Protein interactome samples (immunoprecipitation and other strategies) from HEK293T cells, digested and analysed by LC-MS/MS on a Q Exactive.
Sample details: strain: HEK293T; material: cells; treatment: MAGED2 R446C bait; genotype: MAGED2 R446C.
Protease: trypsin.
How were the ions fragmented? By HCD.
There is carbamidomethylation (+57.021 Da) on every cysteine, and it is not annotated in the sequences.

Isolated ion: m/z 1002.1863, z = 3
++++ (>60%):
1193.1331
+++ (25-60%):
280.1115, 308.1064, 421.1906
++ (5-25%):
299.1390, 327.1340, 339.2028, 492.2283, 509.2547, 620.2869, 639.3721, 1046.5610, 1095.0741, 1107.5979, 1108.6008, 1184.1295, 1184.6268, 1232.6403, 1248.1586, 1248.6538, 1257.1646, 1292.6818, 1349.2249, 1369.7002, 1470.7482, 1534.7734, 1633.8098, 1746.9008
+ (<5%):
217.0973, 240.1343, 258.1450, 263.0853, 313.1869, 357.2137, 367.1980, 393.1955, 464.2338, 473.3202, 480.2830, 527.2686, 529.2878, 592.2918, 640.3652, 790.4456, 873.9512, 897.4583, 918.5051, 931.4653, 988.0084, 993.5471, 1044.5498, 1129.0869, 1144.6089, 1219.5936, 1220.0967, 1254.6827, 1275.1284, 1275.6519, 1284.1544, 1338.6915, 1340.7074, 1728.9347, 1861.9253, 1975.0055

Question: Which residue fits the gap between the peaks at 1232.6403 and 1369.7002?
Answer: The distance between the peaks is 137.0599, which fits the residue mass of histidine (H), 137.0589.

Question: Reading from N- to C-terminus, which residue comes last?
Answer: Lysine (K).

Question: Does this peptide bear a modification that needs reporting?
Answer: Nope.

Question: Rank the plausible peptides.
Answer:
* CFLAQPVTLLDIYTHWQQTSELGRK, probability 0.99

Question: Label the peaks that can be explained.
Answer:
473.3202 → y4
790.4456 → y7
918.5051 → y8
1046.5610 → y9
1232.6403 → y10
1369.7002 → y11
1470.7482 → y12
1633.8098 → y13
1746.9008 → y14
873.9512 → y14^2+
1861.9253 → y15
931.4653 → y15^2+
1975.0055 → y16
988.0084 → y16^2+
1044.5498 → y17^2+
1095.0741 → y18^2+
1144.6089 → y19^2+
1193.1331 → y20^2+
1257.1646 → y21^2+
1292.6818 → y22^2+
1349.2249 → y23^2+
308.1064 → b2
421.1906 → b3
492.2283 → b4
620.2869 → b5
1184.1295 → y20-H2O^2+
1184.6268 → y20-NH3^2+
1248.1586 → y21-H2O^2+
1248.6538 → y21-NH3^2+
1340.7074 → y23-NH3^2+
280.1115 → a2
393.1955 → a3
464.2338 → a4
592.2918 → a5
313.1869 → internal LAQ
639.3721 → internal PVTLLD